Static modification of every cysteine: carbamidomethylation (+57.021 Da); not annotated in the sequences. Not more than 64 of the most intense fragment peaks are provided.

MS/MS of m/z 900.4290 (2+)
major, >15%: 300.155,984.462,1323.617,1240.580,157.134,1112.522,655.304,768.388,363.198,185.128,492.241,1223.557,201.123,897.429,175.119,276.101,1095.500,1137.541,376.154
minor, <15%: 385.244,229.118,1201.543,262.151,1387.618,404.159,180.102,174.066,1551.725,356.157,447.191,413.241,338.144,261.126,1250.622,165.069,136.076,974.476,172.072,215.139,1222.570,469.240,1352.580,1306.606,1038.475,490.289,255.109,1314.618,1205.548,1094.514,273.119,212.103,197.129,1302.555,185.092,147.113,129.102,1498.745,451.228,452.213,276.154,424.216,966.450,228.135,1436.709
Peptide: AIDIM[Oxidation]QQSELYETSR
Posterior probability: 99%
Competing matches: -
Molecular formula: C75H122N20O29S | Calculated monoisotopic mass: 1798.8407 Da | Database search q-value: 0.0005
Peaks accounted for: {"175.119": "y1", "262.151": "y2", "363.198": "y3", "492.241": "y4", "655.304": "y5", "768.388": "y6", "897.429": "y7", "984.462": "y8", "1112.522": "y9", "1240.580": "y10", "1387.618": "y11", "185.128": "b2", "300.155": "b3", "413.241": "b4", "966.450": "y8-H2O", "1094.514": "y9-H2O", "1095.500": "y9-NH3", "1222.570": "y10-H2O", "1223.557": "y10-NH3", "1323.617": "y11-CH4SO", "1436.709": "y12-CH4SO", "1551.725": "y13-CH4SO", "157.134": "a2", "385.244": "a4", "201.123": "internal ID-CO", "229.118": "internal ID", "261.126": "internal IM[Oxidation]", "276.101": "internal M[Oxidation]Q", "376.154": "internal DIM[Oxidation]", "404.159": "internal M[Oxidation]QQ", "136.076": "Imm-Y"}

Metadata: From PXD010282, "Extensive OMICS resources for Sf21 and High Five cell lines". Species in the dataset: Spodoptera frugiperda and Trichoplusia ni. Conditions of this sample: strain: Sf21; material: cells; extract: tryptic peptides, high pH reversed-phase prefractionated; method: MaxQuant Andromeda peak list, HCD FTMS. Proteolysis was carried out with trypsin. Charge deconvolution was applied to those fragments whose charge was readable.